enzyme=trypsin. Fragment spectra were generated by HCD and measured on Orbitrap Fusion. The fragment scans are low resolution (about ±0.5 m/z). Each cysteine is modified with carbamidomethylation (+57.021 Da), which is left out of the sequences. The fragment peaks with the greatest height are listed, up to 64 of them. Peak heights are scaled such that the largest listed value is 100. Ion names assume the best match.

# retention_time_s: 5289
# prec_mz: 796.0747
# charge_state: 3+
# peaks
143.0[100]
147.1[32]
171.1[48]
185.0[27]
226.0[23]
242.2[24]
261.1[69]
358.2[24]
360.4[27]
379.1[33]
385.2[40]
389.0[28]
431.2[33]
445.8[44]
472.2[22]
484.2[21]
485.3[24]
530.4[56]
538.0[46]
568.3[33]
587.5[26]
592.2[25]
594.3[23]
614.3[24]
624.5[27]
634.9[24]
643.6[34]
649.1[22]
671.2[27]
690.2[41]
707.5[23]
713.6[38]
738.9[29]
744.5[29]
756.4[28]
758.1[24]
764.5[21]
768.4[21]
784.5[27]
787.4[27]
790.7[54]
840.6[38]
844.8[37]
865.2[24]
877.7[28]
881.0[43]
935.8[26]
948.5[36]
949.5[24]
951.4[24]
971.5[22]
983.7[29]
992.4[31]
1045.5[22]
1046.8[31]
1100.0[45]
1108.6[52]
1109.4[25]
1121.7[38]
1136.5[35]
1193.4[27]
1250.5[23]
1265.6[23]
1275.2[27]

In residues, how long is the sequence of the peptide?
The peptide has 23 residues.

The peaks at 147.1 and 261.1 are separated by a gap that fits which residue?
A difference of 114.0 is observed; it matches asparagine (N), residue mass 114.0.

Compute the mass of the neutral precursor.
Subtract 1.00728 from the m/z and multiply the result by 3: 2385.202 Da.

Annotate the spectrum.
y1+ +K 147.1 | y2+ +N 261.1 | y4+ +AV 431.2 | y5+ +V 530.4 | y9+ 992.4 | y10+ +E 1121.7 | y11+ +E 1250.5 | y16+++ 587.5 | y21++ 1108.6 | b2+ +GI 171.1 | b8+ 764.5 | b10+ +LA 948.5 | b12+ +GM 1136.5 | b13+ +E 1265.6 | a2+ 143.0 | a5+ 358.2 | b10+ 13C 949.5

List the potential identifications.
GISGAIQHLAGMEESDFIVAVNK
How sure: near certain

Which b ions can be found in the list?
b2, b8, b10, b12 and b13.

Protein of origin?
Electron transfer flavoprotein FAD-binding domain protein (etfA, D6GPW9), residues 268 to 290.